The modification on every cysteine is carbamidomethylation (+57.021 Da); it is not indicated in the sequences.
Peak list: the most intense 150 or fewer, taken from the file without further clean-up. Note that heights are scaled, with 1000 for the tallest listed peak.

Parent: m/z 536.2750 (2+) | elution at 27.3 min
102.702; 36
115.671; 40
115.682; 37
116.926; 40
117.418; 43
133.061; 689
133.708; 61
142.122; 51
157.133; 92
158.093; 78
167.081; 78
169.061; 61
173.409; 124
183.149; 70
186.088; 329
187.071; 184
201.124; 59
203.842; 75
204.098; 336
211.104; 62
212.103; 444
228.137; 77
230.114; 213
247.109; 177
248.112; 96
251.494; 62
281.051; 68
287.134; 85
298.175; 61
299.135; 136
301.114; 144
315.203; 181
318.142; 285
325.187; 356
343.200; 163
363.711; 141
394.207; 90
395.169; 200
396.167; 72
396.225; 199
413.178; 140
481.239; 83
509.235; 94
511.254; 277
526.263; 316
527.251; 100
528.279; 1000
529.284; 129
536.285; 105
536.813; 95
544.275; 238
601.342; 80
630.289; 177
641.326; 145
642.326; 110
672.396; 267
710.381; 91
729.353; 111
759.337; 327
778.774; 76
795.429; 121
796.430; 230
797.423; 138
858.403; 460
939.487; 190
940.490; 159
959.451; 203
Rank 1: ASALSNPINAN (almost certain, 99%)
Formula: C44H74N14O17; Calculated monoisotopic mass: 1070.5356 Da; Error: -0.2 ppm; Intensity explained: 58%; Measured neutral mass: 1070.535 Da; Termini: one end was not made by the enzyme
Annotated peaks: 528.28 -> y5+ | 133.06 -> y1+ | 212.10 -> b3-H2O+ | 325.19 -> b4-H2O+ | 204.10 -> y2+ | 186.09 -> y2-H2O+ | 526.26 -> b6-H2O+ | 318.14 -> y3+ | 511.25 -> y5-NH3+ | 544.28 -> b6+ | 230.11 -> b3+ | 396.23 -> internal-PINA | 939.49 -> b10+ | 187.07 -> y2-NH3+ | 315.20 -> a4+ | 343.20 -> b4+ | 940.49 -> b10+ M+1 | 641.33 -> b7+ | 301.11 -> y3-NH3+ | 299.14 -> internal-SNP | 529.28 -> y5+ M+1 | 729.35 -> y7+ | 642.33 -> b7+ M+1 | 527.25 -> b6-NH3+ | 228.14 -> internal-IN | 201.12 -> internal-LS

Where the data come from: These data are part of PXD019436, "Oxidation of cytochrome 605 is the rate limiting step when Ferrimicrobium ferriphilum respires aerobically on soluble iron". The biological material was derived from Ferrimicrobium acidiphilum DSM 19497. Recorded for this sample: strain: DSM 19497; material: cells. Protease used: trypsin. Acquired on Orbitrap Fusion with HCD.